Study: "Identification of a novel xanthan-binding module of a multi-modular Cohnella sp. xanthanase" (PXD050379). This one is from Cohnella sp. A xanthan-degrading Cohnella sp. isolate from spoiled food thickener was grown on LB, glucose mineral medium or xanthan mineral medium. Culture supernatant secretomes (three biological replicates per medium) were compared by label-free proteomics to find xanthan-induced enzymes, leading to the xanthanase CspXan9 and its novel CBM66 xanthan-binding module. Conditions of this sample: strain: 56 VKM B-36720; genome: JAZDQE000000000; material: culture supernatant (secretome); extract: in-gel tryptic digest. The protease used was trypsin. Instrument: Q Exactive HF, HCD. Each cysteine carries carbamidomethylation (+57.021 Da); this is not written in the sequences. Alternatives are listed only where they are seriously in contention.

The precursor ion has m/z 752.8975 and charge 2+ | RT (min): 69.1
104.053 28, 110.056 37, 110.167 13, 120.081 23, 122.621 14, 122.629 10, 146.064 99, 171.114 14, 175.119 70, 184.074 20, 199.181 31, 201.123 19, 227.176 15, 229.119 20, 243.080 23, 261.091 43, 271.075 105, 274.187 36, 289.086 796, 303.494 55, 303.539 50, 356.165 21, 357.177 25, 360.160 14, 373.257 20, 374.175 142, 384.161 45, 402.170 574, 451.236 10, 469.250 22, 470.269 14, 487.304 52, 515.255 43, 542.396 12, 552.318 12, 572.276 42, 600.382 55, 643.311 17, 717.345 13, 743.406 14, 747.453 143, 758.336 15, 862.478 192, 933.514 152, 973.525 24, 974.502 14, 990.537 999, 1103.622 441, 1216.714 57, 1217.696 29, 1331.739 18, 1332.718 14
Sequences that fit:
* (ac)-MDIIGADFLNVVR	75%
Precursor neutral mass: 1503.780 Da
Marked peaks:
m/z 104.053: imm M
m/z 120.081: imm F
m/z 146.064: a1+
m/z 171.114: internal IG
m/z 175.119: y1+
m/z 199.181: internal II-CO
m/z 201.123: internal DI-CO
m/z 227.176: internal II
m/z 229.119: internal DI
m/z 261.091: a2+
m/z 271.075: b2-H2O+
m/z 274.187: y2+
m/z 289.086: b2+
m/z 357.177: internal IGAD
m/z 373.257: y3+
m/z 374.175: a3+
m/z 384.161: b3-H2O+
m/z 402.170: b3+
m/z 470.269: y4-NH3+
m/z 487.304: y4+
m/z 515.255: b4+
m/z 552.318: y10++
m/z 572.276: b5+
m/z 600.382: y5+
m/z 643.311: b6+
m/z 747.453: y6+
m/z 758.336: b7+
m/z 862.478: y7+
m/z 933.514: y8+
m/z 990.537: y9+
m/z 1103.622: y10+
m/z 1216.714: y11+
m/z 1331.739: y12+